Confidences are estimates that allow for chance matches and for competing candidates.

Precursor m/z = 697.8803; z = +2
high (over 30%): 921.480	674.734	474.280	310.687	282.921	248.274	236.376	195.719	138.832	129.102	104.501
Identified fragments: [(129.10, "y1-H2O"), (474.28, "y4"), (921.48, "b8")]
First choice: KGAFFLQEPVMK (confidence 60%)
Precursor neutral mass: 1393.746 Da

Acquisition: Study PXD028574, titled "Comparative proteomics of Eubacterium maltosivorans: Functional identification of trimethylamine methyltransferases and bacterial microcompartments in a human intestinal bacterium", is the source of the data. Sample from Eubacterium maltosivorans. Recorded for this sample: material: cells; medium: basal medium with 2.5 g/L peptone and 2.5 g/L yeast extract; treatment: choline; dose: 20 mM; time: late exponential phase. Protease: trypsin. Mass spectrometer Orbitrap Exploris 480, fragmentation HCD.